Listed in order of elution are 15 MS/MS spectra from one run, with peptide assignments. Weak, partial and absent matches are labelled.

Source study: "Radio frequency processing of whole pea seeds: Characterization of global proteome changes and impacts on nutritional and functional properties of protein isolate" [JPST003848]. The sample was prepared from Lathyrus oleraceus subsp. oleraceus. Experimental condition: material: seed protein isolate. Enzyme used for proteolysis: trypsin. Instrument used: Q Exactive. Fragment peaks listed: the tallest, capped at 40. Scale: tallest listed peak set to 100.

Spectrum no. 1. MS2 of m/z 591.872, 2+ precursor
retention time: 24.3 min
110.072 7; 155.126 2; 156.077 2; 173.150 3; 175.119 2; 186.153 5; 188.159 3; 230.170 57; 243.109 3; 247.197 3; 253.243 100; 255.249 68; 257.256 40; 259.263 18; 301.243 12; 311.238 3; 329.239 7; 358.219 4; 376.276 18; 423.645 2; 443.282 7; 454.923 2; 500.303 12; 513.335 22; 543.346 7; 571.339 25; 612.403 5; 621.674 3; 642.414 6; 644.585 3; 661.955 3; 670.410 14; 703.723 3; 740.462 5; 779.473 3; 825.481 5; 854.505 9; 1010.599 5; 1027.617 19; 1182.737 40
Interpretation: (+229.16)-VNGAVHK(+229.16)
Match confidence: almost certain, 99%
Modified residues: a TMT 6/10/11-plex tag on the N-terminus and a TMT 6/10/11-plex tag on K7
Chemical formula: C47[13C]8H93N13[15N]2O13
Peak identities: imm H 110.072; tag ion 230.170; int(NGA) 243.109; a(1) 301.243; b(1) 329.239; y(1) 376.276; b(2) 443.282; b(3) 500.303; y(2) 513.335; a(4) 543.346; b(4) 571.339; y(3) 612.403; a(5) 642.414; b(5) 670.410; y(5) 740.462; y(6) 854.505; precursor 1182.737

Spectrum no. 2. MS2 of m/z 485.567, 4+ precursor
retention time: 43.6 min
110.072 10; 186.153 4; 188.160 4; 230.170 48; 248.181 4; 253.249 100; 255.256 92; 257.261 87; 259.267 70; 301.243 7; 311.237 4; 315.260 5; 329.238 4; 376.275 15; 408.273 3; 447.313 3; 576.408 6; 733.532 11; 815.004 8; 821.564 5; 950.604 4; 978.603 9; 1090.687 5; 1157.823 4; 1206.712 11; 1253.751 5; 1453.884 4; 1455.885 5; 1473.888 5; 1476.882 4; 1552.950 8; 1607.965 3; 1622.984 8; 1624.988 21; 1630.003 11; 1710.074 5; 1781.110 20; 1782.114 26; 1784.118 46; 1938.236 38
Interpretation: (+229.16)-VK(+229.16)YELDK(+229.16)K(+229.16)
Match confidence: highly likely, 90%
Modified residues: a TMT 6/10/11-plex tag on the N-terminus, a TMT 6/10/11-plex tag on K2, a TMT 6/10/11-plex tag on K7 and a TMT 6/10/11-plex tag on K8
Chemical formula: C79[13C]16H159N15[15N]4O22
Peak identities: tag ion 230.170; a(1) 301.243; b(1) 329.238; y(1) 376.275; y(2) 733.532; a(3) 821.564; a(4) 950.604; b(4) 978.603; y(5) 1090.687; b(6) 1206.712; y(6) 1253.751

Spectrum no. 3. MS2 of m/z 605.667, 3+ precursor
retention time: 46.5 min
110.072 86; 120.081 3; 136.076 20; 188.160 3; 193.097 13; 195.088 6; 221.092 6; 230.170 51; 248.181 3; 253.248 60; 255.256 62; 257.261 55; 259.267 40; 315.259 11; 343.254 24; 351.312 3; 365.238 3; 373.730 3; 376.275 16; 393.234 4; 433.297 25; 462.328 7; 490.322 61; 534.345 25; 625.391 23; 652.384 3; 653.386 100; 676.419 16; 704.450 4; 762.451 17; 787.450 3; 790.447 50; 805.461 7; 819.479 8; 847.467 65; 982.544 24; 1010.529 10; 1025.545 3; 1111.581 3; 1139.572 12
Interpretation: (+229.16)-IFYHGYEAATGK(+229.16)
Match confidence: almost certain, 99%
Modified residues: a TMT 6/10/11-plex tag on the N-terminus and a TMT 6/10/11-plex tag on K12
Chemical formula: C80[13C]8H129N17[15N]2O22
Peak identities: imm H 110.072; imm F 120.081; imm Y 136.076; int(GY-CO) 193.097; int(HG) 195.088; int(GY) 221.092; tag ion 230.170; a(1) 315.259; b(1) 343.254; y(1) 376.275; y(2) 433.297; a(2) 462.328; b(2) 490.322; y(3) 534.345; a(3) 625.391; b(3) 653.386; y(5) 676.419; a(4) 762.451; y(6)-H2O 787.450; b(4) 790.447; y(6) 805.461; b(5) 847.467; b(6) 1010.529; y(8) 1025.545; a(7) 1111.581; b(7) 1139.572

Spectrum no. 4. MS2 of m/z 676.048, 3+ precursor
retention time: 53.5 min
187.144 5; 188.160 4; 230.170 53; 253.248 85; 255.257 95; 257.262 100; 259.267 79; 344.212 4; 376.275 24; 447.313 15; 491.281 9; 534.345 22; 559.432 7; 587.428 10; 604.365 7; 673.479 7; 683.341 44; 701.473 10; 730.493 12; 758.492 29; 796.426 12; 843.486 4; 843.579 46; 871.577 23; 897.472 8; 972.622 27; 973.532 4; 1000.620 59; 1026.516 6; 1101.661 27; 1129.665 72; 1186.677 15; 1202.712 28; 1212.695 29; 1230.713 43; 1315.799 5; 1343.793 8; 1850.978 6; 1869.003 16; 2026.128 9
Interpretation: [+229.1629]-K[+229.1629]NGLEETIC[+45.9877]SAK[+229.1629]
Match confidence: highly likely, 90%
Peak identities: tag ion 230.170; y(1) 376.275; y(2) 447.313; y(3) 534.345; a(1) 559.432; b(1) 587.428; a(2) 673.479; y(4) 683.341; b(2) 701.473; a(3) 730.493; b(3) 758.492; y(5) 796.426; a(4) 843.579; b(4) 871.577; y(6) 897.472; a(5) 972.622; b(5) 1000.620; y(7) 1026.516; a(6) 1101.661; b(6) 1129.665; a(7) 1202.712; b(7)-H2O 1212.695; b(7) 1230.713; a(8) 1315.799; b(8) 1343.793; precursor 2026.128

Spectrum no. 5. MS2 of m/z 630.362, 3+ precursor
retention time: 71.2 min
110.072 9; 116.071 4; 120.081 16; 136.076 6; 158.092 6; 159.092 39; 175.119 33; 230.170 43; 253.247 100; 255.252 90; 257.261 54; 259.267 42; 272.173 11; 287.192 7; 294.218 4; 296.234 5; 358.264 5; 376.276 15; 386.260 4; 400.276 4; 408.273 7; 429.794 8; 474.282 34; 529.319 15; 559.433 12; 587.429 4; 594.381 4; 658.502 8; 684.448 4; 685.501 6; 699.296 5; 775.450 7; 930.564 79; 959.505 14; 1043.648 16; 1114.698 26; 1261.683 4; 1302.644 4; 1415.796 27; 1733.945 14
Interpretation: (+229.16)-K(+229.16)VEDLAWDWLR
Match confidence: almost certain, 99%
Modified residues: a TMT 6/10/11-plex tag on the N-terminus and a TMT 6/10/11-plex tag on K1
Chemical formula: C83[13C]8H139N19[15N]2O22
Peak identities: y(1)-NH3 158.092; imm W 159.092; y(1) 175.119; tag ion 230.170; b(1)^2 294.218; b(3)^2 408.273; y(3) 474.282; a(1) 559.433; b(1) 587.429; a(2) 658.502; b(4) 930.564; y(7) 959.505; b(5) 1043.648; b(6) 1114.698; y(10) 1302.644; b(8) 1415.796

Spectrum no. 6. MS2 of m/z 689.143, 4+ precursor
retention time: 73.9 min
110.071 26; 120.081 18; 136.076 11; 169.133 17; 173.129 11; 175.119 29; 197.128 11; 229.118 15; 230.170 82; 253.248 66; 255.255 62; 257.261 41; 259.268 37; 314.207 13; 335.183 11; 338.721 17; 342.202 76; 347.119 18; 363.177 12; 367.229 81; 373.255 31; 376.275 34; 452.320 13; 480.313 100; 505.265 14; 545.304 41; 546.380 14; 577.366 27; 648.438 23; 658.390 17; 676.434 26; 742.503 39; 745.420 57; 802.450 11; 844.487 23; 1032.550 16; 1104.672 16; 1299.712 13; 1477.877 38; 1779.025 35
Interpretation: (+229.16)-HIPVISDK(+229.16)EMLGMVSIGDVVR
Match confidence: almost certain, 99%
Modified residues: a TMT 6/10/11-plex tag on the N-terminus and a TMT 6/10/11-plex tag on K8
Chemical formula: C116[13C]8H211N29[15N]2O34S2
Peak identities: imm H 110.071; int(PV-CO) 169.133; y(1) 175.119; int(PV) 197.128; tag ion 230.170; b(4)^2 338.721; b(1) 367.229; y(3) 373.255; a(2) 452.320; b(2) 480.313; y(5) 545.304; b(3) 577.366; a(4) 648.438; y(6) 658.390; b(4) 676.434; y(7) 745.420; y(8) 844.487; y(10) 1032.550; b(9) 1477.877; b(12) 1779.025

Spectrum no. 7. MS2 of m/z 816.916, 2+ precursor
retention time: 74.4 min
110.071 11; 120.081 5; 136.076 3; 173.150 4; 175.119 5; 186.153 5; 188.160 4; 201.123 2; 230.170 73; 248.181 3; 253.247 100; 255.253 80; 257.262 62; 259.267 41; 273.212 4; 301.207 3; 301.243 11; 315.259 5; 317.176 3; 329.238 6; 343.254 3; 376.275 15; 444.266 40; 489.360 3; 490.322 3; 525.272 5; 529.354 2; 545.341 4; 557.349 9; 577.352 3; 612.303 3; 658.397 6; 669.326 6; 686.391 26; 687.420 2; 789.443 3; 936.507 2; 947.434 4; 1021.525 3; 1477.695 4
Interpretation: [+229.1629]-VDLEMFGSC[+45.9877]K[+229.1629]
Match confidence: highly likely, 90%
Peak identities: imm F 120.081; tag ion 230.170; a(1) 301.243; b(1) 329.238; y(1) 376.275; b(2) 444.266; y(2) 525.272; a(3) 529.354; b(3) 557.349; y(3) 612.303; a(4) 658.397; y(4) 669.326; b(4) 686.391; y(6) 947.434; b(7) 1021.525

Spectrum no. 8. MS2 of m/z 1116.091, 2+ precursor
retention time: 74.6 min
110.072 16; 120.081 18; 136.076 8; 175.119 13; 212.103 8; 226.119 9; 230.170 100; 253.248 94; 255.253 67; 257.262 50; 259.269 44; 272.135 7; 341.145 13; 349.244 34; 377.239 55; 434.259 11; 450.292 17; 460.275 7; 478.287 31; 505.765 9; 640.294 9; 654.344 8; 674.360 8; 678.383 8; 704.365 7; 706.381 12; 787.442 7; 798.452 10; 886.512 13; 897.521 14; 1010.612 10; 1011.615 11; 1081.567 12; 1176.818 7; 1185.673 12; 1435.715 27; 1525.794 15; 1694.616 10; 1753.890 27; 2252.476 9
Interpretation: (+229.16)-FTPMPNEGIEVIGLAGSNR
Match confidence: highly likely, 90%
Modified residues: a TMT 6/10/11-plex tag on the N-terminus
Chemical formula: C95[13C]4H160N25[15N]O30S
Peak identities: imm F 120.081; y(1) 175.119; tag ion 230.170; y(2)-NH3 272.135; int(PNE) 341.145; a(1) 349.244; b(1) 377.239; a(2) 450.292; b(2)-H2O 460.275; b(2) 478.287; int(PNEGIE) 640.294; y(7) 674.360; a(4) 678.383; b(4) 706.381; y(8) 787.442; y(9) 886.512; y(15) 1525.794; y(17) 1753.890

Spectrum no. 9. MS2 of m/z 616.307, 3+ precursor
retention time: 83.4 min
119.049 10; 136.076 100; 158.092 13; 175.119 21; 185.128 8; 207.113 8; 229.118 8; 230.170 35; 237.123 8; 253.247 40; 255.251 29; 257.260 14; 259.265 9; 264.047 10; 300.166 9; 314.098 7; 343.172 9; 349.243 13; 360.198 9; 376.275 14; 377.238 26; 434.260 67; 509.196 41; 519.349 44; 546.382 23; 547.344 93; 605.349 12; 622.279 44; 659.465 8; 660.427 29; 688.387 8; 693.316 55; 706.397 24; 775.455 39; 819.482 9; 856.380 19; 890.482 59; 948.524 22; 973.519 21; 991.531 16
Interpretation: [+229.1629]-FGILDDTYALC[+45.9877]NAR
Match confidence: highly likely, 90%
Peak identities: imm Y 136.076; y(1)-NH3 158.092; y(1) 175.119; int(AL) 185.128; int(LD) 229.118; tag ion 230.170; int(C[+45.9877]N) 264.047; y(3)-NH3 343.172; a(1) 349.243; y(3) 360.198; b(1) 377.238; b(2) 434.260; y(4) 509.196; a(3) 519.349; b(3) 547.344; y(5) 622.279; b(4) 660.427; y(6) 693.316; b(5) 775.455; y(7) 856.380; b(6) 890.482; b(7)-H2O 973.519; b(7) 991.531
Likely also present: (+229.16)-FVETIELQIGLK(+229.16) (3+, m/z 616.71): y(1) 376.275; y(3) 546.382; b(3) 605.349; y(4) 659.465; b(4) 706.397; b(5) 819.482; b(6) 948.524

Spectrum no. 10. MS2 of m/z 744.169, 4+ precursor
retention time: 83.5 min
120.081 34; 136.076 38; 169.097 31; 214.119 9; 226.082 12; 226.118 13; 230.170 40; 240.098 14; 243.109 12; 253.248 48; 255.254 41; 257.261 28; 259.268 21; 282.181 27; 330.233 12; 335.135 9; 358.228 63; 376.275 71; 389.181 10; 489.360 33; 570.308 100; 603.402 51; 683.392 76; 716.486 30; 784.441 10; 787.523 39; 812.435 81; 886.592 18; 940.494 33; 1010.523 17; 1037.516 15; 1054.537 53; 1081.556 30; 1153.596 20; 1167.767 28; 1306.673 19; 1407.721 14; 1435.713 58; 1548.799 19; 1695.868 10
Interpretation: (+229.16)-QPDLEQNVGVGGYGYPALVALNIK(+229.16)
Match confidence: almost certain, 99%
Modified residues: a TMT 6/10/11-plex tag on the N-terminus and a TMT 6/10/11-plex tag on K24
Chemical formula: C130[13C]8H219N31[15N]2O39
Peak identities: imm Y 136.076; int(PA) 169.097; int(NV) 214.119; tag ion 230.170; int(QN) 243.109; int(PAL) 282.181; a(1) 330.233; int(GGYG) 335.135; b(1) 358.228; y(1) 376.275; int(GYPA) 389.181; y(2) 489.360; b(3) 570.308; y(3) 603.402; b(4) 683.392; y(4) 716.486; a(5) 784.441; y(5) 787.523; b(5) 812.435; y(6) 886.592; b(6) 940.494; b(7)-NH3 1037.516; b(7) 1054.537; b(8) 1153.596; y(9) 1167.767

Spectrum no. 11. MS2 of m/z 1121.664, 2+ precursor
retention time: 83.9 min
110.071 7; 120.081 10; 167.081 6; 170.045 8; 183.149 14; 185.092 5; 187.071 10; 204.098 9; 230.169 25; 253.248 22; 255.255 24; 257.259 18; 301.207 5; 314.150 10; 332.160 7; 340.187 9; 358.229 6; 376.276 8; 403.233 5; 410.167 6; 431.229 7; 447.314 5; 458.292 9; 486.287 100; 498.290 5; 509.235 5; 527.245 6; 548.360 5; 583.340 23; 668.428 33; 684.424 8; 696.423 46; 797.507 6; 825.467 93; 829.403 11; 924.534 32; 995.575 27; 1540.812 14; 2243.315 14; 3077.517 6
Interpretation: (+229.16)-IGVNAIPQIEEVNIFK(+229.16)
Match confidence: about even, 60%
Peak identities: imm F 120.081; tag ion 230.169; y(1) 376.276; b(5) 684.424; b(6) 797.507

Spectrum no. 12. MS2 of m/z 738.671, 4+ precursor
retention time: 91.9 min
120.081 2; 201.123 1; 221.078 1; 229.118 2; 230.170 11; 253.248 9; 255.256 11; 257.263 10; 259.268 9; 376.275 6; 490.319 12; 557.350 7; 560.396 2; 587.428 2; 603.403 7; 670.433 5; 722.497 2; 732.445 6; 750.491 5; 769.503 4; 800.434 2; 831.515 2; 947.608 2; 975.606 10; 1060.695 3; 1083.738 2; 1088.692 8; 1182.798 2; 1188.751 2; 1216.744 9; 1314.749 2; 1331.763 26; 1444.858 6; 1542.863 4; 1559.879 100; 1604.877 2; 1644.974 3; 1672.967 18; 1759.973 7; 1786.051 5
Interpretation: [+229.1629]-K[+229.1629]YPQLQDLDILVSC[+45.9877]VEINK[+229.1629]
Match confidence: highly likely, 90%
Peak identities: int(DL-CO) 201.123; int(DL) 229.118; tag ion 230.170; y(1) 376.275; y(2) 490.319; b(1) 587.428; y(3) 603.403; a(2) 722.497; y(4) 732.445; b(2) 750.491; y(5) 831.515; a(4) 947.608; b(4) 975.606; a(5) 1060.695; b(5) 1088.692; a(6) 1188.751; b(6) 1216.744; b(7)-NH3 1314.749; b(7) 1331.763; b(8) 1444.858; b(9)-NH3 1542.863; b(9) 1559.879; a(10) 1644.974; b(10) 1672.967; b(11) 1786.051

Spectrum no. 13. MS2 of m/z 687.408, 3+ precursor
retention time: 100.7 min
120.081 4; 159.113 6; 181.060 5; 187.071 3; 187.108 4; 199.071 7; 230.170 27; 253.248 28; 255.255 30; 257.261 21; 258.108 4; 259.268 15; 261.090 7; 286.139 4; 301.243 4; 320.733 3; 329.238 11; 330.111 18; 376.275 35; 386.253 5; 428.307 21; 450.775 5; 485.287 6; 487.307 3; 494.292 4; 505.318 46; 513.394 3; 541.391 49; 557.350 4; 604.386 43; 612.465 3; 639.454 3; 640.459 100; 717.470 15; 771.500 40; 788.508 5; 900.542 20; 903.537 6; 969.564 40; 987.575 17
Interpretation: (+229.16)-VVLVMESVADALVEK(+229.16)
Match confidence: almost certain, 99%
Modified residues: a TMT 6/10/11-plex tag on the N-terminus and a TMT 6/10/11-plex tag on K15
Chemical formula: C87[13C]8H164N18[15N]2O27S
Peak identities: int(SV-CO) 159.113; int(AD) 187.071; int(SV) 187.108; tag ion 230.170; int(ADA) 258.108; int(ME) 261.090; int(VAD) 286.139; a(1) 301.243; b(1) 329.238; y(1) 376.275; b(2) 428.307; y(2)-H2O 487.307; y(2) 505.318; a(3) 513.394; b(3) 541.391; y(3) 604.386; a(4) 612.465; b(4) 640.459; y(4) 717.470; b(5) 771.500; y(5) 788.508; b(6) 900.542; y(6) 903.537; b(7)-H2O 969.564; b(7) 987.575

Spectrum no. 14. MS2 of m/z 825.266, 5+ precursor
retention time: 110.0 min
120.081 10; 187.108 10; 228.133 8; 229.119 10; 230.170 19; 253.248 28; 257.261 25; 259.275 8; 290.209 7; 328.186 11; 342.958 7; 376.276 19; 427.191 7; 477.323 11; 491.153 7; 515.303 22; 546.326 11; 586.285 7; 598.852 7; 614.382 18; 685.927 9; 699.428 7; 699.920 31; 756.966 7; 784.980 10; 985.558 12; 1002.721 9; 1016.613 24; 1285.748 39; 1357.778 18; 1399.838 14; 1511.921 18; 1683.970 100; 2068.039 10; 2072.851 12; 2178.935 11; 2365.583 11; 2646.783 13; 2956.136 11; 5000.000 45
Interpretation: (+229.16)-LGDGSK(+229.16)PTAIIGDVADELNLDLVVISMEAIHTK(+229.16)
Match confidence: highly likely, 90%
Modified residues: a TMT 6/10/11-plex tag on the N-terminus, a TMT 6/10/11-plex tag on K6 and a TMT 6/10/11-plex tag on K33
Chemical formula: C174[13C]12H312N41[15N]3O57S
Peak identities: int(LN) 228.133; int(LD) 229.119; tag ion 230.170; int(DLV) 328.186; y(1) 376.276; y(2) 477.323; b(3) 515.303; b(8)-H2O^2 598.852; y(3) 614.382; b(10)^2 699.920; b(12)^2 784.980; b(6) 1016.613; b(9) 1285.748; y(10) 1357.778; b(11) 1511.921; b(13) 1683.970

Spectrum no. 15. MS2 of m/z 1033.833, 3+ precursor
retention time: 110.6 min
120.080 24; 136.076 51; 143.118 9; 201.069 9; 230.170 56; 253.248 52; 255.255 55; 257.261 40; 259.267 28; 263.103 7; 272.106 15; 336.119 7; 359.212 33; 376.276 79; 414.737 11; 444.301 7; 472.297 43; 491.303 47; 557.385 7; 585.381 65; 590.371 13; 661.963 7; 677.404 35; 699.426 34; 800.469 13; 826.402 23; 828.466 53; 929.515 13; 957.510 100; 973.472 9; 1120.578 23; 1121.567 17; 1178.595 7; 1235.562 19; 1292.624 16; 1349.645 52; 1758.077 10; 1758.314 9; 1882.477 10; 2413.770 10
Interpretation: [+229.1629]-EIINEEYGDGIMSAIDFFC[+45.9877]SVDK[+229.1629]
Match confidence: highly likely, 90%
Peak identities: imm F 120.080; imm Y 136.076; tag ion 230.170; int(DF) 263.103; int(YGD) 336.119; b(1) 359.212; y(1) 376.276; a(2) 444.301; b(2) 472.297; y(2) 491.303; a(3) 557.385; b(3) 585.381; y(3) 590.371; y(4) 677.404; b(4) 699.426; a(5) 800.469; y(5) 826.402; b(5) 828.466; a(6) 929.515; b(6) 957.510; y(6) 973.472; b(7) 1120.578; y(8) 1235.562; b(9) 1292.624; b(10) 1349.645